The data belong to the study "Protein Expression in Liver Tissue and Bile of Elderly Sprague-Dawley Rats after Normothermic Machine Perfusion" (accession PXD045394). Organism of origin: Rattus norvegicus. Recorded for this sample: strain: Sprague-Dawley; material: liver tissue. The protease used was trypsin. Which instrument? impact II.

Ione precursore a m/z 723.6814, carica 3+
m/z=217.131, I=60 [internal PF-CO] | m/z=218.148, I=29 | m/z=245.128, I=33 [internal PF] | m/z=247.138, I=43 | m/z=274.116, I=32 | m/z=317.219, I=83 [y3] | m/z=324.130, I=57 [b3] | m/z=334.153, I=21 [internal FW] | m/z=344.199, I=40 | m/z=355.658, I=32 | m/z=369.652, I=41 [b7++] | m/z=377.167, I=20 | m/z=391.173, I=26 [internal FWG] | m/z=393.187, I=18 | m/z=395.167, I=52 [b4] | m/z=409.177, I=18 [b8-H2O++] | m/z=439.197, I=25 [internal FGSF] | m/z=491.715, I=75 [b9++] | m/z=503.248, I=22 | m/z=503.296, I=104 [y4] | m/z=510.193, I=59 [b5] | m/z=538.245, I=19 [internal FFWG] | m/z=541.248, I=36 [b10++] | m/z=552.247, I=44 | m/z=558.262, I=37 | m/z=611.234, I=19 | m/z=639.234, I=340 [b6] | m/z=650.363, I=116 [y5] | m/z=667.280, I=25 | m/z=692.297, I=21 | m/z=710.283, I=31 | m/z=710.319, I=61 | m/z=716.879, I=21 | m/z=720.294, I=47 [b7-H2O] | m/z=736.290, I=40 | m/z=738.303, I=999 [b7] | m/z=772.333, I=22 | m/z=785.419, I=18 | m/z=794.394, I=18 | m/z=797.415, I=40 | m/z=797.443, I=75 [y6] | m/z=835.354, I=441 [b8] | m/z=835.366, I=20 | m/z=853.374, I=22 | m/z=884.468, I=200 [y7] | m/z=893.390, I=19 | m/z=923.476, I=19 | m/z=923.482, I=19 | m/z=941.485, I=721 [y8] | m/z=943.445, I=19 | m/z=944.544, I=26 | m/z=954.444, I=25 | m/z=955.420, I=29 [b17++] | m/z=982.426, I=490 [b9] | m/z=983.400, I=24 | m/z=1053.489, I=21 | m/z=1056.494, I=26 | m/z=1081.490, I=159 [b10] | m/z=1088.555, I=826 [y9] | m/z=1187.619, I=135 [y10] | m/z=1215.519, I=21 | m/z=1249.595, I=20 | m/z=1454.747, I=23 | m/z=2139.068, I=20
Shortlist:
1. ADHADEVPFVFGSFFWGIK [0.99]
Mods: none
Formula: C106H141N23O27
Monoisotopic mass: 2168.0367 Da
Cleavages seen: 15 of 18
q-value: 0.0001
Stretches of unproven order: A1-H3, I18-K19